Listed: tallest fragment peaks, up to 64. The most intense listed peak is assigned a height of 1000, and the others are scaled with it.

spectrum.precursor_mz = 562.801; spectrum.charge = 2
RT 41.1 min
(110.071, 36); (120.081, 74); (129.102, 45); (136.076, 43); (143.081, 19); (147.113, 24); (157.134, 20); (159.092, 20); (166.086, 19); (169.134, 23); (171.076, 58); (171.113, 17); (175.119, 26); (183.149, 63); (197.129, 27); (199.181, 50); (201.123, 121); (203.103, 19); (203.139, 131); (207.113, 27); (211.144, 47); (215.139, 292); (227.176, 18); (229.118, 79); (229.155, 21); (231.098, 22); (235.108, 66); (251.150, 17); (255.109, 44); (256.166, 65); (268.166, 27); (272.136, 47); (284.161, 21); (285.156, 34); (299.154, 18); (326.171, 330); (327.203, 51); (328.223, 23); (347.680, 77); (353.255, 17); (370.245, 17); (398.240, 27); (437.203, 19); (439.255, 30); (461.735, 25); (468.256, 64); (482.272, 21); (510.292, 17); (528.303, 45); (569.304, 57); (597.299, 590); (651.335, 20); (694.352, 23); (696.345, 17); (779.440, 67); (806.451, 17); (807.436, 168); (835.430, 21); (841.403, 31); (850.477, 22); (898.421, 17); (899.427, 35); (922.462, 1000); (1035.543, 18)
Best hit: DRPVEPLDLA (confidence 99%)
Intensity explained: 69%
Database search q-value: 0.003
Observed mass: 1123.587 Da
Cleavage: one end was not made by the enzyme
Order not shown by the fragments: D1-R2, P3-V4
Peak labels: int(PV-CO) (169.134), int(PL-CO) (183.149), int(PV) (197.129), int(VE-CO) (201.123), y2 (203.139), int(PL) (211.144), int(VE) (229.118), b2-NH3 (255.109), b2 (272.136), b5++ (299.154), int(PVE) (326.171), b6++ (347.680), int(VEPL) (439.255), b8++ (461.735), b4 (468.256), int(RPVE) (482.272), y5-H2O (510.292), y5 (528.303), a5 (569.304), b5 (597.299), int(PVEPLD) (651.335), b6 (694.352), a7 (779.440), b7 (807.436), b8 (922.462), b9 (1035.543)

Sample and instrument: The origin of the sample is Homo sapiens. Protease used: trypsin. Tandem mass spectra were obtained on Orbitrap Fusion Lumos by means of HCD fragmentation.